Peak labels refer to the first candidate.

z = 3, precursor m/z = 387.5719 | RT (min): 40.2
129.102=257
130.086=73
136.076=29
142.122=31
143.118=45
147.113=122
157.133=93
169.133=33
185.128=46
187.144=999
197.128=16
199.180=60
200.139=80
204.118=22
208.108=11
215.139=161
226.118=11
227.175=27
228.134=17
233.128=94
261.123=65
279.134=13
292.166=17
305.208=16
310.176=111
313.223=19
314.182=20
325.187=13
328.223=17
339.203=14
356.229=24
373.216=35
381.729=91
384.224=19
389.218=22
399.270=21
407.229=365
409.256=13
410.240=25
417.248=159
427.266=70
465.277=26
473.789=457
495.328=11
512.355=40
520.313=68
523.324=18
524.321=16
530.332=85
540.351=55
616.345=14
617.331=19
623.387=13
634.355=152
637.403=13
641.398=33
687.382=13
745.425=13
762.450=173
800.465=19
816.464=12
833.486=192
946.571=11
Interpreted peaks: y1+ +K 147.11, y2+ +Y 310.18, y3+ +P 407.23, y3++ 204.12, y4+ +L 520.31, y5+ +N 634.36, y6+ +K 762.45, y6++ 381.73, y7+ +A 833.49, y7++ 417.25, y8+ +L 946.57, y8++ 473.79, y9++ +L 530.33, b2+ +TL 215.14, b3+ +L 328.22, b6+ +AKN 641.40, y1-H2O+ 129.10, y1-NH3+ 130.09, y2-H2O+ 292.17, y3-H2O+ 389.22, y5-NH3+ 617.33, y6-NH3+ 745.43, y6-NH3++ 373.22, y7-NH3+ 816.46, y8-NH3++ 465.28, b2-H2O+ 197.13, b6-H2O+ 623.39, a2+ 187.14, int. LA-CO 157.13, int. LA 185.13, int. LL-CO 199.18, int. AK 200.14, int. LL 227.18, int. NL 228.13, int. PY-CO 233.13, int. PY 261.12, int. LAK 313.22, int. AKN 314.18, int. NLP 325.19, int. KNL 356.23, int. LAKN 427.27, immonium Y 136.08
Likeliest peptide: TLLAKNLPYK (prob. 0.99)
Modifications: none
Chemical formula: C55H93N13O14
Monoisotopic mass: 1159.6965 Da
Mass error: -2.3 ppm
Explained intensity: 91%
Backbone bonds with an ion: 9 of 9
Protein: Nucleolin (NCL, P19338)
Protein positions: 394-403
Species: Homo sapiens
Precursor neutral mass: 1159.694 Da
Order not shown by the fragments: none

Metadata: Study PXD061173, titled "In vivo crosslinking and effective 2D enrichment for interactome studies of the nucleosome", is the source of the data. Origin (species): Homo sapiens. Sample details: strain: K562; material: whole cells; treatment: in vivo crosslinking with DSBSO; dose: 2 mM DSBSO; extract: DBCO bead affinity enrichment of crosslinked peptides, size exclusion fractionation; fraction: SEC fraction 10. Cleavage enzyme: trypsin. The measurements used Orbitrap Eclipse as the mass spectrometer and HCD for fragmentation.